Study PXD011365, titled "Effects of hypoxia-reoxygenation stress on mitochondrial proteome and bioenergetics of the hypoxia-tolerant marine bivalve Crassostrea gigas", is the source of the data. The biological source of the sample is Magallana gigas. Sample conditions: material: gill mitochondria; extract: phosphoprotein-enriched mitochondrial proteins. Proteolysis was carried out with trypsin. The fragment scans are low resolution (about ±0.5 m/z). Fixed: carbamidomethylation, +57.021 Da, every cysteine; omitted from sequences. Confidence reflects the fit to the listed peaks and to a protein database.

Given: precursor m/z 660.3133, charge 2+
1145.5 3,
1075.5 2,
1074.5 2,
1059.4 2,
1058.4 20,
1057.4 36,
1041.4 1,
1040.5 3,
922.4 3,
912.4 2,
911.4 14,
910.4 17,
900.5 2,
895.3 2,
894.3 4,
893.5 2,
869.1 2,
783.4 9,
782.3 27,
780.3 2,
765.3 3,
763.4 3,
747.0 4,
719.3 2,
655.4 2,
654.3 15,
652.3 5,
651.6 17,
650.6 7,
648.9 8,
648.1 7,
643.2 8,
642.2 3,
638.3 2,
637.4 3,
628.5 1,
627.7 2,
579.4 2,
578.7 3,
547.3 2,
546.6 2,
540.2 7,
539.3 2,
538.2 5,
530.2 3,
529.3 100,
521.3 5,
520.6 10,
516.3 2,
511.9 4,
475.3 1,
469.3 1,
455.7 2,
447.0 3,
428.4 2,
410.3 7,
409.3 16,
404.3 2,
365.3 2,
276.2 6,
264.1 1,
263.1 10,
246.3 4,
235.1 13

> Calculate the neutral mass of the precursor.
(m/z − 1.00728) × 2 = 1318.612 Da.

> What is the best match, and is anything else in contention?
1. YVFQQNMYAR 0.99

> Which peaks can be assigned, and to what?
529.3 (y8^2+) | 1057.4 (y8) | 782.3 (y6) | 1058.4 (y8 13C) | 910.4 (y7) | 651.6 (prec-H2O^2+) | 409.3 (y3) | 654.3 (y5) | 911.4 (b7) | 235.1 (a2) | 263.1 (b2) | 783.4 (y6 13C) | 540.2 (y4) | 538.2 (b4) | 521.3 (b4-NH3) | 894.3 (b7-NH3) | 246.3 (y2) | 1145.5 (b9) | 763.4 (b6-NH3) | 1040.5 (y8-NH3) | 765.3 (y6-NH3) | 655.4 (y5 13C) | 780.3 (b6) | 1074.5 (b8) | 1075.5 (b8 13C) | 912.4 (b7 13C) | 539.3 (b4 13C) | 895.3 (b7-NH3 13C) | 1041.4 (y8-NH3 13C)

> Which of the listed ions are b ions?
b2, b4, b6, b7, b8 and b9.

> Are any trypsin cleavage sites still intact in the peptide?
The peptide contains none.